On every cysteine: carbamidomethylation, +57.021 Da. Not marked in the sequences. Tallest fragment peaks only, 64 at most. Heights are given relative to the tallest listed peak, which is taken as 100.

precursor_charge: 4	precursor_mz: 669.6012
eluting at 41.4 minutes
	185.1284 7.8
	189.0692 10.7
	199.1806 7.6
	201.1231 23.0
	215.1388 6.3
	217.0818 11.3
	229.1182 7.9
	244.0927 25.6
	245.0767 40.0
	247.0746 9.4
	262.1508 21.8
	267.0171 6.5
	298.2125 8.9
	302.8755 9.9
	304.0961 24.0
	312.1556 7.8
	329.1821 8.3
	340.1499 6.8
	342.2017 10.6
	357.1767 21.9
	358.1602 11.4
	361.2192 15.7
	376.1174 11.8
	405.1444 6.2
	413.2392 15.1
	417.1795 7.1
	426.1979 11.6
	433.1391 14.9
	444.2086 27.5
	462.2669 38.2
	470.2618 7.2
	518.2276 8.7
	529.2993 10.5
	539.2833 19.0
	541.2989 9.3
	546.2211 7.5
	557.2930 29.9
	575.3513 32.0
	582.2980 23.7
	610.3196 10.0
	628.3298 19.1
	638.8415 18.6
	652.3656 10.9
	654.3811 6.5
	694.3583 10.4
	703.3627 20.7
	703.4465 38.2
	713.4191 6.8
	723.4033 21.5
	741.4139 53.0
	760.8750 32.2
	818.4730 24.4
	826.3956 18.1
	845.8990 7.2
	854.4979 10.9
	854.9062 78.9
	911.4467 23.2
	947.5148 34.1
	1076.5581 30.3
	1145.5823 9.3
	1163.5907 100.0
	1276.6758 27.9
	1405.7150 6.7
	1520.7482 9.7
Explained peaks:
185.1284  IA internal
189.0692  GM internal
201.1231  b2
215.1388  LT internal
217.0818  SE internal
229.1182  DI internal
244.0927  QD internal
245.0767  DE internal
247.0746  MD internal
262.1508  y2
298.2125  IIA internal
304.0961  GMD internal
312.1556  b3-NH3
329.1821  b3
340.1499  DEL-H2O internal
342.2017  DII internal
357.1767  LQD internal
358.1602  DEL internal
361.2192  y3
376.1174  MDE internal
413.2392  DIIA internal
417.1795  LGMD internal
426.1979  b4-H2O
433.1391  GMDE internal
444.2086  b4
462.2669  y4
470.2618  LQDI internal
529.2993  a5
539.2833  b5-H2O
557.2930  b5
575.3513  y5
582.2980  y10^2+
638.8415  y11^2+
652.3656  b6-H2O
694.3583  y12-H2O^2+
703.3627  y12^2+
703.4465  y6
713.4191  a7
723.4033  b7-H2O
741.4139  b7
760.8750  y13^2+
818.4730  y7
826.3956  y14^2+
845.8990  y15-H2O^2+
854.4979  b8
854.9062  y15^2+
911.4467  y16^2+
947.5148  y8
1076.5581  y9
1145.5823  y10-H2O
1163.5907  y10
1276.6758  y11
1405.7150  y12
1520.7482  y13
Sequence: SLQDIIAILGMDELSEEDKLTVSR, probability 99%
Elemental formula: C114H195N29O42S; Error: +0.8 ppm; Bonds covered: 20 of 23; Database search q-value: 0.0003; Species: Mus musculus; Stretches of unproven order: S1-L2, I6-A7, S23-R24

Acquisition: organism=Mus musculus. Proteolysis: trypsin. Acquisition: HCD on Q Exactive.